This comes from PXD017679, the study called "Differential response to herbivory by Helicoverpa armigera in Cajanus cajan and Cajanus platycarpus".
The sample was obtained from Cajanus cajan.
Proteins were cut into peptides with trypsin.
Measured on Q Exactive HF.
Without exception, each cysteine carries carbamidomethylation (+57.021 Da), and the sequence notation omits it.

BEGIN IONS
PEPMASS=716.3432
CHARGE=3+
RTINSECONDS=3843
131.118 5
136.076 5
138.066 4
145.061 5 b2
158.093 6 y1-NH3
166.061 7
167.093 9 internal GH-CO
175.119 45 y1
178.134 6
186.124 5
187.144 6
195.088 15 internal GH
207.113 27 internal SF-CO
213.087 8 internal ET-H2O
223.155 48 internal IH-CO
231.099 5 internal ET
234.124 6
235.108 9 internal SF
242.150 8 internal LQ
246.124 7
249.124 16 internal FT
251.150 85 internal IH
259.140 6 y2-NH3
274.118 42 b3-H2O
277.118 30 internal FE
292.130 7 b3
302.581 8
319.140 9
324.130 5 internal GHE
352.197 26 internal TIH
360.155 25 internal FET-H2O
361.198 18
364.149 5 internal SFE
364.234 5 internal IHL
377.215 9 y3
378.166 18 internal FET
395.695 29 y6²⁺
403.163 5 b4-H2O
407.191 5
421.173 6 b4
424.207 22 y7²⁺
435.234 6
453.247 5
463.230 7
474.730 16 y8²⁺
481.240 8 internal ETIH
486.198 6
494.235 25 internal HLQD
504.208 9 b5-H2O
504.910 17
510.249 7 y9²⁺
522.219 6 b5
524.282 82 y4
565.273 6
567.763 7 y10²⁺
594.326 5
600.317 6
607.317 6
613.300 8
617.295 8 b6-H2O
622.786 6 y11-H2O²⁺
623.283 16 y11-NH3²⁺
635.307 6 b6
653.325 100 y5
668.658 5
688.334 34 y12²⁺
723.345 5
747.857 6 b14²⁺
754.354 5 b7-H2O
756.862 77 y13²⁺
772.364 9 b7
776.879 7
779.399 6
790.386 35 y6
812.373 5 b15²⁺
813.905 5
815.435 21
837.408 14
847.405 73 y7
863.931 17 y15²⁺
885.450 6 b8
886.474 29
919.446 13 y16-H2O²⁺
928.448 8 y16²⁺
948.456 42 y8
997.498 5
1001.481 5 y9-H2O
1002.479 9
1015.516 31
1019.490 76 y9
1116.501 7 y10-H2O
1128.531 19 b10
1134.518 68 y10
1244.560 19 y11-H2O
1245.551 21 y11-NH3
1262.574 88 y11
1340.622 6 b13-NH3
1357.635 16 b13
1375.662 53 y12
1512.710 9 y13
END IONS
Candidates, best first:
- GSFETIHLQDATGHEFTTR [0.65]
- GSFETIHIQDATGHEFTTR [0.30]
Precursor neutral mass: 2146.008 Da